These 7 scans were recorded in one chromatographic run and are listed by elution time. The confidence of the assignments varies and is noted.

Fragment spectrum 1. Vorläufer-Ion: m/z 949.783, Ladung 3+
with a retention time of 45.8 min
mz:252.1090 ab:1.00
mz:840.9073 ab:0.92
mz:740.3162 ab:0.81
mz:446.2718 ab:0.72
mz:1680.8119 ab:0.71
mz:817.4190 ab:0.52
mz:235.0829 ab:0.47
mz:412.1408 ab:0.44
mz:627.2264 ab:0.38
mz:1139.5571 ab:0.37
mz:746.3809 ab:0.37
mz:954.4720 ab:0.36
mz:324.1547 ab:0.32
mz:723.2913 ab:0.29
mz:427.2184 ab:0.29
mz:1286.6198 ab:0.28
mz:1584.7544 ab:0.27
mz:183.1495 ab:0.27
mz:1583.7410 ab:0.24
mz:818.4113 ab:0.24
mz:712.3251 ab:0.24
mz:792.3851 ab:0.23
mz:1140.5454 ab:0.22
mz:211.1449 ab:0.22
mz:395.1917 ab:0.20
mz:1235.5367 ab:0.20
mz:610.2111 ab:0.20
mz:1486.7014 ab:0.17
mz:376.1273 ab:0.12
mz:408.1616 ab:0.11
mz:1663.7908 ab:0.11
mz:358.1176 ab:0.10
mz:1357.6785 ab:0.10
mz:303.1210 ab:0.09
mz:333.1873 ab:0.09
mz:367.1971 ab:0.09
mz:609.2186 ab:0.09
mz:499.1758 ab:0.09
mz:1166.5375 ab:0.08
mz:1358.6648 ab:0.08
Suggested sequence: NHC[Carbamidomethyl]SQLPITDPPEAFGQHANADIASR picked at isotope +1 (99%)
Elemental formula: C120H184N38O41S | Backbone bonds with an ion: 16 of 25 | Residues the ladder does not order: N1-H2, P7-D10, G16-Q17, N20-D22, A24-R26
Peaks accounted for:
mz:252.1090 ab:1.00 [b2]
mz:840.9073 ab:0.92 [y16^2]
mz:740.3162 ab:0.81 [b6]
mz:446.2718 ab:0.72 [y4]
mz:1680.8119 ab:0.71 [y16]
mz:817.4190 ab:0.52 [y8]
mz:235.0829 ab:0.47 [b2-NH3]
mz:412.1408 ab:0.44 [b3]
mz:627.2264 ab:0.38 [b5]
mz:1139.5571 ab:0.37 [y11]
mz:746.3809 ab:0.37 [y7]
mz:954.4720 ab:0.36 [y9]
mz:324.1547 ab:0.32 [internal-PPE]
mz:723.2913 ab:0.29 [b6-NH3]
mz:427.2184 ab:0.29 [internal-PITD]
mz:1286.6198 ab:0.28 [y12]
mz:1584.7544 ab:0.27 [y15 isotope]
mz:183.1495 ab:0.27 [internal-LP-CO]
mz:1583.7410 ab:0.24 [y15]
mz:818.4113 ab:0.24 [?]
mz:712.3251 ab:0.24 [a6]
mz:792.3851 ab:0.23 [y15^2]
mz:1140.5454 ab:0.22 [?]
mz:211.1449 ab:0.22 [internal-LP]
mz:395.1917 ab:0.20 [internal-PPEA]
mz:1235.5367 ab:0.20 [?]
mz:610.2111 ab:0.20 [b5-NH3]
mz:1486.7014 ab:0.17 [y14]
mz:376.1273 ab:0.12 [internal-C[Carbamidomethyl]SQ]
mz:408.1616 ab:0.11 [?]
mz:1663.7908 ab:0.11 [y16-NH3]
mz:358.1176 ab:0.10 [internal-C[Carbamidomethyl]SQ-H2O]
mz:1357.6785 ab:0.10 [y13]
mz:303.1210 ab:0.09 [?]
mz:333.1873 ab:0.09 [y3]
mz:367.1971 ab:0.09 [?]
mz:609.2186 ab:0.09 [b5-H2O]
mz:499.1758 ab:0.09 [b4]
mz:1166.5375 ab:0.08 [b10]
mz:1358.6648 ab:0.08 [?]

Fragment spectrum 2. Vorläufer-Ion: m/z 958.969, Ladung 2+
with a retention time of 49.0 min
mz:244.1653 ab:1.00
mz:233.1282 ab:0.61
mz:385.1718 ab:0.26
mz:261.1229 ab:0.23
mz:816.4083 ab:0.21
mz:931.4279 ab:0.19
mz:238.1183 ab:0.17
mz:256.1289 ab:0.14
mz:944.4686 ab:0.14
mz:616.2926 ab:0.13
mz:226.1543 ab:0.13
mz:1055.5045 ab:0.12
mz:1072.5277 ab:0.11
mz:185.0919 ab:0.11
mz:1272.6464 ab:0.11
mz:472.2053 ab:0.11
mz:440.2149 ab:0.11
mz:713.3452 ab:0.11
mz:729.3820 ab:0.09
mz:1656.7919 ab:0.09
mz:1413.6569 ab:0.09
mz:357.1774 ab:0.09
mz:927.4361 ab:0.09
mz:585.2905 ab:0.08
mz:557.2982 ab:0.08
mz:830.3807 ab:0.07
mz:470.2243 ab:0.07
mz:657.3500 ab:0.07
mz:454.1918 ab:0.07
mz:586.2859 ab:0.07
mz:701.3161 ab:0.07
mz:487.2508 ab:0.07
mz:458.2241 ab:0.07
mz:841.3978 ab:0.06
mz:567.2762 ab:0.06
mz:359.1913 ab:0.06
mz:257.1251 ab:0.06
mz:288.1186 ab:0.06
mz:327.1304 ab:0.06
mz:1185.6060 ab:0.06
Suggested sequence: PYPSAESLQQSLEQDPK (99%)
Elemental formula: C83H129N21O31 | Backbone bonds with an ion: 11 of 16 | Residues the ladder does not order: P1-Y2, P3-E6, P16-K17
Peaks accounted for:
mz:244.1653 ab:1.00 [y2]
mz:233.1282 ab:0.61 [a2]
mz:385.1718 ab:0.26 [internal-PSAE]
mz:261.1229 ab:0.23 [b2]
mz:816.4083 ab:0.21 [y7]
mz:931.4279 ab:0.19 [?]
mz:238.1183 ab:0.17 [internal-PSA-H2O]
mz:256.1289 ab:0.14 [internal-PSA]
mz:944.4686 ab:0.14 [y8]
mz:616.2926 ab:0.13 [y5]
mz:226.1543 ab:0.13 [y2-H2O]
mz:1055.5045 ab:0.12 [y9-NH3]
mz:1072.5277 ab:0.11 [y9]
mz:185.0919 ab:0.11 [internal-PS]
mz:1272.6464 ab:0.11 [y11]
mz:472.2053 ab:0.11 [internal-PSAES]
mz:440.2149 ab:0.11 [?]
mz:713.3452 ab:0.11 [?]
mz:729.3820 ab:0.09 [y6]
mz:1656.7919 ab:0.09 [y15]
mz:1413.6569 ab:0.09 [b13-NH3]
mz:357.1774 ab:0.09 [?]
mz:927.4361 ab:0.09 [y8-NH3]
mz:585.2905 ab:0.08 [internal-PSAESL]
mz:557.2982 ab:0.08 [?]
mz:830.3807 ab:0.07 [?]
mz:470.2243 ab:0.07 [y4-NH3]
mz:657.3500 ab:0.07 [?]
mz:454.1918 ab:0.07 [?]
mz:586.2859 ab:0.07 [?]
mz:701.3161 ab:0.07 [?]
mz:487.2508 ab:0.07 [y4]
mz:458.2241 ab:0.07 [internal-ESLQ]
mz:841.3978 ab:0.06 [?]
mz:567.2762 ab:0.06 [?]
mz:359.1913 ab:0.06 [y3]
mz:257.1251 ab:0.06 [internal-QQ]
mz:288.1186 ab:0.06 [internal-SAE]
mz:327.1304 ab:0.06 [?]
mz:1185.6060 ab:0.06 [y10]

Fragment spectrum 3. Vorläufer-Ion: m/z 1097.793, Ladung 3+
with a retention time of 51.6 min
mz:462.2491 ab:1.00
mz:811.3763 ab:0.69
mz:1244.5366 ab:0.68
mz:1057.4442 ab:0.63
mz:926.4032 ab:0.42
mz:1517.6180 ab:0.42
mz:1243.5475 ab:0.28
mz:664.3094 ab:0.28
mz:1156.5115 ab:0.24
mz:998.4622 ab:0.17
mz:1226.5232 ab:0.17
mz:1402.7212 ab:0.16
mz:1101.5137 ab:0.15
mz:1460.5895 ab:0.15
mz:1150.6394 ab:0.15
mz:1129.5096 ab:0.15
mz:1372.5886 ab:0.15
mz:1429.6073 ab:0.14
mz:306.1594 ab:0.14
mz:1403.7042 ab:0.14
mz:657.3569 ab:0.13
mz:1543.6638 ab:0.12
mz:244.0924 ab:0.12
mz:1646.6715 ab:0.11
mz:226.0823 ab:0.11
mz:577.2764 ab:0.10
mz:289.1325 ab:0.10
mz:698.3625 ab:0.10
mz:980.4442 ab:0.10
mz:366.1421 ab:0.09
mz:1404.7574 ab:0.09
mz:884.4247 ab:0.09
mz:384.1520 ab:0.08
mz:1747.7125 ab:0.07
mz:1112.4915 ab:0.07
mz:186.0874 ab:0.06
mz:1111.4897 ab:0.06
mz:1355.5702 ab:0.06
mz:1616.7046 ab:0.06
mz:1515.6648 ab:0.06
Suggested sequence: ENANLRDANMDQGNTEGGC[Carbamidomethyl]SVMDFSDGVMR picked at isotope +1 (98%)
Elemental formula: C128H204N42O52S4 | Backbone bonds with an ion: 21 of 29 | Residues the ladder does not order: E1-N2, A3-R6, D7-A8, G18-C19, G27-V28, M29-R30
Peaks accounted for:
mz:462.2491 ab:1.00 [y4]
mz:811.3763 ab:0.69 [y7]
mz:1244.5366 ab:0.68 [b11]
mz:1057.4442 ab:0.63 [y9]
mz:926.4032 ab:0.42 [y8]
mz:1517.6180 ab:0.42 [y14]
mz:1243.5475 ab:0.28 [y11]
mz:664.3094 ab:0.28 [y6]
mz:1156.5115 ab:0.24 [y10]
mz:998.4622 ab:0.17 [b9]
mz:1226.5232 ab:0.17 [b11-H2O]
mz:1402.7212 ab:0.16 [?]
mz:1101.5137 ab:0.15 [a10]
mz:1460.5895 ab:0.15 [y13]
mz:1150.6394 ab:0.15 [?]
mz:1129.5096 ab:0.15 [b10]
mz:1372.5886 ab:0.15 [b12]
mz:1429.6073 ab:0.14 [b13]
mz:306.1594 ab:0.14 [y2]
mz:1403.7042 ab:0.14 [?]
mz:657.3569 ab:0.13 [?]
mz:1543.6638 ab:0.12 [b14]
mz:244.0924 ab:0.12 [b2]
mz:1646.6715 ab:0.11 [y15]
mz:226.0823 ab:0.11 [b2-H2O]
mz:577.2764 ab:0.10 [y5]
mz:289.1325 ab:0.10 [y2-NH3]
mz:698.3625 ab:0.10 [b6]
mz:980.4442 ab:0.10 [b9-H2O]
mz:366.1421 ab:0.09 [?]
mz:1404.7574 ab:0.09 [?]
mz:884.4247 ab:0.09 [b8]
mz:384.1520 ab:0.08 [?]
mz:1747.7125 ab:0.07 [y16]
mz:1112.4915 ab:0.07 [b10-NH3]
mz:186.0874 ab:0.06 [internal-NA]
mz:1111.4897 ab:0.06 [b10-H2O]
mz:1355.5702 ab:0.06 [b12-NH3]
mz:1616.7046 ab:0.06 [?]
mz:1515.6648 ab:0.06 [a14]

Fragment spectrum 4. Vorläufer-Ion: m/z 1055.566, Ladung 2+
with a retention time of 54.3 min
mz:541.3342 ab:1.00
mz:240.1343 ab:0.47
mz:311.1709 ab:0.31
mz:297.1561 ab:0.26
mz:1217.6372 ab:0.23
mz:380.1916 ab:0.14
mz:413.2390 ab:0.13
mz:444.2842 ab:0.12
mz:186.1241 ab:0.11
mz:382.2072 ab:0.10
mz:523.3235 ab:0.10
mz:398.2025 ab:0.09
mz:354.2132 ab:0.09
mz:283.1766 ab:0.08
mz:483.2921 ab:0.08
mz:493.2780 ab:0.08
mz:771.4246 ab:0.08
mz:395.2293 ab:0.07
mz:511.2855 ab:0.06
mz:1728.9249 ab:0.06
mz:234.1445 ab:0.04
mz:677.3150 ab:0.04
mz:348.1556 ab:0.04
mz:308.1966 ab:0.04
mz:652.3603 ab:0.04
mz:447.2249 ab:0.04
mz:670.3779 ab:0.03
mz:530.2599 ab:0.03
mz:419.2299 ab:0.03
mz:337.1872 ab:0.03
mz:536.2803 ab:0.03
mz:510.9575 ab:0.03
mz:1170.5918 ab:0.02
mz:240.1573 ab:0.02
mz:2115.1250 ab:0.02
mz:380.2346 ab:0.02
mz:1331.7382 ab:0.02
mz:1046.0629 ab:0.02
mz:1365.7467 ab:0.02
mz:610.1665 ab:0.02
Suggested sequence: AAPAAPAQTLPSYVTEPPLSK picked at isotope +1 (80%); or AAPAAPAQ[Deamidated]TLPSYVTEPPLSK (10%)
Peaks accounted for for the first candidate:
mz:541.3342 ab:1.00 [y5]
mz:240.1343 ab:0.47 [b3]
mz:311.1709 ab:0.31 [b4]
mz:297.1561 ab:0.26 [internal-PAQ]
mz:1217.6372 ab:0.23 [y11]
mz:380.1916 ab:0.14 [?]
mz:413.2390 ab:0.13 [?]
mz:444.2842 ab:0.12 [y4]
mz:186.1241 ab:0.11 [?]
mz:382.2072 ab:0.10 [b5]
mz:523.3235 ab:0.10 [y5-H2O]
mz:398.2025 ab:0.09 [internal-PAQT]
mz:354.2132 ab:0.09 [a5]
mz:283.1766 ab:0.08 [a4]
mz:483.2921 ab:0.08 [?]
mz:493.2780 ab:0.08 [?]
mz:771.4246 ab:0.08 [y7]
mz:395.2293 ab:0.07 [internal-PPLS]
mz:511.2855 ab:0.06 [internal-PAQTL]
mz:1728.9249 ab:0.06 [?]
mz:234.1445 ab:0.04 [y2]
mz:677.3150 ab:0.04 [internal-PSYVTE]
mz:348.1556 ab:0.04 [internal-PSY]
mz:308.1966 ab:0.04 [internal-PPL]
mz:652.3603 ab:0.04 [y6-H2O]
mz:447.2249 ab:0.04 [internal-PSYV]
mz:670.3779 ab:0.03 [y6]
mz:530.2599 ab:0.03 [?]
mz:419.2299 ab:0.03 [?]
mz:337.1872 ab:0.03 [internal-PAAP]
mz:536.2803 ab:0.03 [internal-PAAPAQ]
mz:510.9575 ab:0.03 [?]
mz:1170.5918 ab:0.02 [?]
mz:240.1573 ab:0.02 [?]
mz:2115.1250 ab:0.02 [?]
mz:380.2346 ab:0.02 [?]
mz:1331.7382 ab:0.02 [?]
mz:1046.0629 ab:0.02 [prec-H2O^2]
mz:1365.7467 ab:0.02 [?]
mz:610.1665 ab:0.02 [?]

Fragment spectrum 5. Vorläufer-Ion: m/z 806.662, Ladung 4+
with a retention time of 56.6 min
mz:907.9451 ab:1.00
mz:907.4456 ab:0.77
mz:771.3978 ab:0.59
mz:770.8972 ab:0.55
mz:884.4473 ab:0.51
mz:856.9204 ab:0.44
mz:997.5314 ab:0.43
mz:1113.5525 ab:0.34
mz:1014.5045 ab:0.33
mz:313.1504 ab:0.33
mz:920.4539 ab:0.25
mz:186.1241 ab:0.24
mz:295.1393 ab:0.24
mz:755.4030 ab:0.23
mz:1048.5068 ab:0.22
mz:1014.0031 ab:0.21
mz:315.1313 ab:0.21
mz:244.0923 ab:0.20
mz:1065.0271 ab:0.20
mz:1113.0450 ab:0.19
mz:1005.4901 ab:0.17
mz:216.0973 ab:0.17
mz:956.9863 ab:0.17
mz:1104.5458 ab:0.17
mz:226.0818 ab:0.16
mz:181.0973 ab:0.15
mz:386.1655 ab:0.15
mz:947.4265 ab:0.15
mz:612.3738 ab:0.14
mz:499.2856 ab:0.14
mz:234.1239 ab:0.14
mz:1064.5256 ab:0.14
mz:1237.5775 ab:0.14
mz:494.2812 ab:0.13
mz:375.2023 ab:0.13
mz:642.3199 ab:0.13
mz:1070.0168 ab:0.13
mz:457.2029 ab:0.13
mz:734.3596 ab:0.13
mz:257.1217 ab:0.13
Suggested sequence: AANEAGKLEIPTNVTGDFNTLQSVQEYRR picked at isotope +2 (98%)
Elemental formula: C138H221N41O48 | Backbone bonds with an ion: 14 of 28 | Residues the ladder does not order: A1-N3, G6-K7, G16-D17, F18-E26, Y27-R29
Peaks accounted for:
mz:907.9451 ab:1.00 [y15^2 isotope]
mz:907.4456 ab:0.77 [y15^2]
mz:771.3978 ab:0.59 [y12^2 isotope]
mz:770.8972 ab:0.55 [y12^2]
mz:884.4473 ab:0.51 [b9]
mz:856.9204 ab:0.44 [y14^2]
mz:997.5314 ab:0.43 [b10]
mz:1113.5525 ab:0.34 [y19^2 isotope]
mz:1014.5045 ab:0.33 [y17^2 isotope]
mz:313.1504 ab:0.33 [b7-NH3^2]
mz:920.4539 ab:0.25 [y7-NH3]
mz:186.1241 ab:0.24 [internal-GK]
mz:295.1393 ab:0.24 [?]
mz:755.4030 ab:0.23 [b8]
mz:1048.5068 ab:0.22 [y8-NH3]
mz:1014.0031 ab:0.21 [y17^2]
mz:315.1313 ab:0.21 [internal-ANE]
mz:244.0923 ab:0.20 [internal-NE]
mz:1065.0271 ab:0.20 [y18^2 isotope]
mz:1113.0450 ab:0.19 [y19^2]
mz:1005.4901 ab:0.17 [y17-NH3^2]
mz:216.0973 ab:0.17 [internal-TN]
mz:956.9863 ab:0.17 [y16^2]
mz:1104.5458 ab:0.17 [y19-NH3^2]
mz:226.0818 ab:0.16 [internal-NE-H2O]
mz:181.0973 ab:0.15 [?]
mz:386.1655 ab:0.15 [b4]
mz:947.4265 ab:0.15 [?]
mz:612.3738 ab:0.14 [?]
mz:499.2856 ab:0.14 [?]
mz:234.1239 ab:0.14 [?]
mz:1064.5256 ab:0.14 [y18^2]
mz:1237.5775 ab:0.14 [?]
mz:494.2812 ab:0.13 [y3]
mz:375.2023 ab:0.13 [?]
mz:642.3199 ab:0.13 [b7]
mz:1070.0168 ab:0.13 [?]
mz:457.2029 ab:0.13 [b5]
mz:734.3596 ab:0.13 [y5-NH3]
mz:257.1217 ab:0.13 [b3]

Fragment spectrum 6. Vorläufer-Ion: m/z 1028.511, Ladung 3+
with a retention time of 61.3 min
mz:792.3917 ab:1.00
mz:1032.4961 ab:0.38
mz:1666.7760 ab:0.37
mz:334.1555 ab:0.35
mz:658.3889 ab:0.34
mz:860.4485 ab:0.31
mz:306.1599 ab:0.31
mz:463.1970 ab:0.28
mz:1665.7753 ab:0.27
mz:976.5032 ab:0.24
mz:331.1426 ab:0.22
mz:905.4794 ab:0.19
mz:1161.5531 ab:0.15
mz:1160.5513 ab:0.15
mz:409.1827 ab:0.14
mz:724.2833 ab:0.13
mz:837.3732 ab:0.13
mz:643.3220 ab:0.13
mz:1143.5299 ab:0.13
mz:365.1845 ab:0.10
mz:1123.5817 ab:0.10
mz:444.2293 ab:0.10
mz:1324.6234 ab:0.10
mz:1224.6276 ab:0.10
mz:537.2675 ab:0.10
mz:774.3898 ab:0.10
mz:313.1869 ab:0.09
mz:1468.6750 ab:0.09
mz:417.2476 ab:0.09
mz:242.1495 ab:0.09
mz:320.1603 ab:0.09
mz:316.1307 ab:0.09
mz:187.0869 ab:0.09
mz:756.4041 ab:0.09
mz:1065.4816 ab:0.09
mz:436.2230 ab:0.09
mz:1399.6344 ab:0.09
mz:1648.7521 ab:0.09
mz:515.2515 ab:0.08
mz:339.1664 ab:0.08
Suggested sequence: MAQLQALGTGGAAGQTSDAGATFAIPSATASMK picked at isotope +2 (90%)
Elemental formula: C129H213N37O46S2 | Backbone bonds with an ion: 12 of 32 | Residues the ladder does not order: M1-Q3, Q5-A6, G8-A21, P26-A28, S31-K33
Peaks accounted for:
mz:792.3917 ab:1.00 [y8]
mz:1032.4961 ab:0.38 [?]
mz:1666.7760 ab:0.37 [?]
mz:334.1555 ab:0.35 [?]
mz:658.3889 ab:0.34 [?]
mz:860.4485 ab:0.31 [?]
mz:306.1599 ab:0.31 [?]
mz:463.1970 ab:0.28 [?]
mz:1665.7753 ab:0.27 [?]
mz:976.5032 ab:0.24 [y10]
mz:331.1426 ab:0.22 [b3]
mz:905.4794 ab:0.19 [y9]
mz:1161.5531 ab:0.15 [?]
mz:1160.5513 ab:0.15 [?]
mz:409.1827 ab:0.14 [?]
mz:724.2833 ab:0.13 [?]
mz:837.3732 ab:0.13 [?]
mz:643.3220 ab:0.13 [b6]
mz:1143.5299 ab:0.13 [?]
mz:365.1845 ab:0.10 [y3]
mz:1123.5817 ab:0.10 [y11]
mz:444.2293 ab:0.10 [b4]
mz:1324.6234 ab:0.10 [?]
mz:1224.6276 ab:0.10 [y12]
mz:537.2675 ab:0.10 [y5]
mz:774.3898 ab:0.10 [y8-H2O]
mz:313.1869 ab:0.09 [internal-AQL]
mz:1468.6750 ab:0.09 [?]
mz:417.2476 ab:0.09 [?]
mz:242.1495 ab:0.09 [internal-ALG]
mz:320.1603 ab:0.09 [internal-ATF]
mz:316.1307 ab:0.09 [?]
mz:187.0869 ab:0.09 [?]
mz:756.4041 ab:0.09 [b7]
mz:1065.4816 ab:0.09 [?]
mz:436.2230 ab:0.09 [y4]
mz:1399.6344 ab:0.09 [?]
mz:1648.7521 ab:0.09 [?]
mz:515.2515 ab:0.08 [?]
mz:339.1664 ab:0.08 [y7-H2O^2]

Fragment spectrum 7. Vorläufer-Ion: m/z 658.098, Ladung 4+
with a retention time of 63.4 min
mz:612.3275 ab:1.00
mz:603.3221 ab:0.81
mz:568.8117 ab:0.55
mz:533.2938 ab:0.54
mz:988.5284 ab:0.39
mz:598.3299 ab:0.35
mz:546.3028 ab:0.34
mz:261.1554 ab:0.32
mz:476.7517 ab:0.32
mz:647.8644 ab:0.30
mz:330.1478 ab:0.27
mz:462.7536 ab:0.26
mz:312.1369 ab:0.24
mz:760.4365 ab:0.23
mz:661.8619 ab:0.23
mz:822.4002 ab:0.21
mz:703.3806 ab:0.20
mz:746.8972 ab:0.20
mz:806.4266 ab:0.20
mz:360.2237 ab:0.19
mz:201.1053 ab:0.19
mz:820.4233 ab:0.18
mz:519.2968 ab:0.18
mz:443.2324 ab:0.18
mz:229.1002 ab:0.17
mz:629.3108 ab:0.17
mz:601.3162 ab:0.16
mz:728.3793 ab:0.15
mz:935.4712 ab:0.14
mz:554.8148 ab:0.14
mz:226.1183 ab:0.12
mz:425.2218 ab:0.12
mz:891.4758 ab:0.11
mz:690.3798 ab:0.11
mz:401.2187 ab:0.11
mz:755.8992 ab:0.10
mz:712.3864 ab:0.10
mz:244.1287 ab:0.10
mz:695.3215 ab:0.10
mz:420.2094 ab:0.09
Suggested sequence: RPERGEGGILASVTSEPMTLWVNK picked at isotope +2 (99%)
Elemental formula: C114H187N33O36S | Backbone bonds with an ion: 14 of 23 | Residues the ladder does not order: R1-G8, T19-L20, N23-K24
Peaks accounted for:
mz:612.3275 ab:1.00 [b12^2]
mz:603.3221 ab:0.81 [b12-H2O^2]
mz:568.8117 ab:0.55 [b11^2]
mz:533.2938 ab:0.54 [b10^2]
mz:988.5284 ab:0.39 [y8]
mz:598.3299 ab:0.35 [?]
mz:546.3028 ab:0.34 [y4]
mz:261.1554 ab:0.32 [y2]
mz:476.7517 ab:0.32 [b9^2]
mz:647.8644 ab:0.30 [?]
mz:330.1478 ab:0.27 [internal-PMT]
mz:462.7536 ab:0.26 [?]
mz:312.1369 ab:0.24 [internal-PMT-H2O]
mz:760.4365 ab:0.23 [y6]
mz:661.8619 ab:0.23 [b13^2]
mz:822.4002 ab:0.21 [?]
mz:703.3806 ab:0.20 [b14-H2O^2]
mz:746.8972 ab:0.20 [b15-H2O^2]
mz:806.4266 ab:0.20 [?]
mz:360.2237 ab:0.19 [y3]
mz:201.1053 ab:0.19 [internal-PM-CO]
mz:820.4233 ab:0.18 [b16^2]
mz:519.2968 ab:0.18 [?]
mz:443.2324 ab:0.18 [internal-PMTL]
mz:229.1002 ab:0.17 [internal-PM]
mz:629.3108 ab:0.17 [internal-PMTLW]
mz:601.3162 ab:0.16 [?]
mz:728.3793 ab:0.15 [internal-PMTLWV]
mz:935.4712 ab:0.14 [b9-NH3]
mz:554.8148 ab:0.14 [?]
mz:226.1183 ab:0.12 [?]
mz:425.2218 ab:0.12 [?]
mz:891.4758 ab:0.11 [y7]
mz:690.3798 ab:0.11 [?]
mz:401.2187 ab:0.11 [internal-TLW]
mz:755.8992 ab:0.10 [b15^2]
mz:712.3864 ab:0.10 [b14^2]
mz:244.1287 ab:0.10 [y2-NH3]
mz:695.3215 ab:0.10 [?]
mz:420.2094 ab:0.09 [b8^2]

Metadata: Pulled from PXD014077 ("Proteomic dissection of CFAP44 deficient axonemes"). The sample comes from Leishmania mexicana MHOM/GT/2001/U1103. Experimental condition: strain: MHOM/GT/2001/U1103 Cas9 T7; material: flagellar skeletons (axonemes) of promastigotes; genotype: parental (Cas9 T7); extract: detergent- and salt-insoluble flagellar skeleton fraction. Digestion of the proteins employed trypsin. Instrument: Q Exactive; fragmentation: HCD.